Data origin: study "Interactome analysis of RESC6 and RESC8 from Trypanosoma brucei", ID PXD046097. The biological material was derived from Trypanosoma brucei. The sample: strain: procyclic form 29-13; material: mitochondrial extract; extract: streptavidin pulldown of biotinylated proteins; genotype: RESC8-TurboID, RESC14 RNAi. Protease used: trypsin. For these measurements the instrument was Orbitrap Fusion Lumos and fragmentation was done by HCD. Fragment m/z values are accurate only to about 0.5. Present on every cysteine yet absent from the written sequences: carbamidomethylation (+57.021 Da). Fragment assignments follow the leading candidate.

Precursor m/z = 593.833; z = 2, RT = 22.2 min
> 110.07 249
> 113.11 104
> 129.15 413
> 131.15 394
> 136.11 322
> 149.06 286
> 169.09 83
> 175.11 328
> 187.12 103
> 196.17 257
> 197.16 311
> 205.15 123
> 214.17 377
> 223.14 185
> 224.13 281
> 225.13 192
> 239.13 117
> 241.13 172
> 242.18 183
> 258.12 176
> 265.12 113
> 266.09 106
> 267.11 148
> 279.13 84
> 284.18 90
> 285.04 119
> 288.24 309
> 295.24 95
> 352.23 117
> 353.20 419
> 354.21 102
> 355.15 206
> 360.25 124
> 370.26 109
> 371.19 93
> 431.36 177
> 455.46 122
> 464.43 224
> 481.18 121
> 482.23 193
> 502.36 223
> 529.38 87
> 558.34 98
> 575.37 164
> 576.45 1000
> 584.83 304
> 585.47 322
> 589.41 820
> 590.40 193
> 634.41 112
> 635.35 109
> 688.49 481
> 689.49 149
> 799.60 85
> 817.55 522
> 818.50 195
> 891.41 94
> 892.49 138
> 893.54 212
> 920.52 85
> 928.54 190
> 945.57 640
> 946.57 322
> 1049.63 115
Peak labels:
y1	175.11
a2	214.17
b2-18	224.13
b2	242.18
y6^2	295.24
b3-18	352.23
b3-17	353.20
b3-17 iso1	354.21
y3	360.25
b3	370.26
y4	431.36
b4-17	482.23
y5	502.36
parent-18^2	584.83
y6	589.41
y6 iso1	590.40
y7	688.49
y7 iso1	689.49
y8	817.55
y8 iso1	818.50
y9-17	928.54
y9	945.57
y9 iso1	946.57
Candidate sequences:
1) QLQEVSAAGKR (prob. 0.99)
Modified residues: none
Molecular formula: C49H87N17O17
Matched intensity: 45%
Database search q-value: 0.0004